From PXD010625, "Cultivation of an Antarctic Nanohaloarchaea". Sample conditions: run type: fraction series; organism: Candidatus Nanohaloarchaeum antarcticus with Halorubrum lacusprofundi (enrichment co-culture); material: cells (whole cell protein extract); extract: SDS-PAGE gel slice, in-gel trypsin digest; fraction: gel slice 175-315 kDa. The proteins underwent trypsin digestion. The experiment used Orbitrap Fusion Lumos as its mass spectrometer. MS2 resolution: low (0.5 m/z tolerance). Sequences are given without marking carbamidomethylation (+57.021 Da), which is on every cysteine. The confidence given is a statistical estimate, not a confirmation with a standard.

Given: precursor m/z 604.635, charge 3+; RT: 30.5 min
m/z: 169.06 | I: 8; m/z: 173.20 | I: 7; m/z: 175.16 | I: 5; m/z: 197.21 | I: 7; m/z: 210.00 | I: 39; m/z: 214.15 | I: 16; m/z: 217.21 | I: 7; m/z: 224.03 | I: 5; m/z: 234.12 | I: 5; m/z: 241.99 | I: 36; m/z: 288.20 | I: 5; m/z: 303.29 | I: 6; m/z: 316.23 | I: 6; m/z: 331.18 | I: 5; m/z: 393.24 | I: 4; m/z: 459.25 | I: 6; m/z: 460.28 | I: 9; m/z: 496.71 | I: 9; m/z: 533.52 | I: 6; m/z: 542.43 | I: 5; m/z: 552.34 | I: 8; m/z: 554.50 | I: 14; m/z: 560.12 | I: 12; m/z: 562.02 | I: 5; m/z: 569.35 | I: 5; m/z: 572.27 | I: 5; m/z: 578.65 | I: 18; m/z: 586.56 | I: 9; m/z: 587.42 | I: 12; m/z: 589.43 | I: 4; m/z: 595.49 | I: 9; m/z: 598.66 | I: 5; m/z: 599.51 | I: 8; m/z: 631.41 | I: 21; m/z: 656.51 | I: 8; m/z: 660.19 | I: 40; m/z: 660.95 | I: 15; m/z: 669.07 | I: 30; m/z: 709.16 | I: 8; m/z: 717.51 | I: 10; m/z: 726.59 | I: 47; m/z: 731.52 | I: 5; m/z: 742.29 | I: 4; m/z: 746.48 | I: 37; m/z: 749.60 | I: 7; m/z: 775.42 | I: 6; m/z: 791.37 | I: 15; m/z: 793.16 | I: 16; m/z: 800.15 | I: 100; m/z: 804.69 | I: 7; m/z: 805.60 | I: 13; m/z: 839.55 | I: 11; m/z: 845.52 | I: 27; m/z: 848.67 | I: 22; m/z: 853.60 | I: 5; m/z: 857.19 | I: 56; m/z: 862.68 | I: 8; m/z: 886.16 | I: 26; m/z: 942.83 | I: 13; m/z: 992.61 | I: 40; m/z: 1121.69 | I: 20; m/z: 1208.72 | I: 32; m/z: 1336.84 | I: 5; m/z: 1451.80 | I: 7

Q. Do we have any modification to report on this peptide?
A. No, none.

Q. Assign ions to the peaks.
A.
175.16: y1 +R
288.20: y2 +L
631.41: y5 +SQK
316.23: y5++
746.48: y6 +D
845.52: y7 +V
992.61: y8 +F
496.71: y8++
1121.69: y9 +E
1208.72: y10 +S
1336.84: y11 +Q
669.07: y11++
1451.80: y12 +D
726.59: y12++
800.15: y13++ +F
857.19: y14++ +N
214.15: b2 +VN
552.34: y9-H2O++
717.51: y12-H2O++
197.21: b2-NH3
459.25: b4-NH3
598.66: p-H2O+++

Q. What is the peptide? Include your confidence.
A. {"VNFDQSEFVDSQKLR": "99%"}

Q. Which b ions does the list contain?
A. b2.

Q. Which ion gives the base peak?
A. At m/z 800.15: y13++, corresponding to the last 13 residues (FDQSEFVDSQKLR), charge 2+.

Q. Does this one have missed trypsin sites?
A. The peptide has 1, after K13.

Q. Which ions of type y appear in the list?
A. y1, y2, y5, y6, y7, y8, y9, y10, y11, y12, y13 and y14.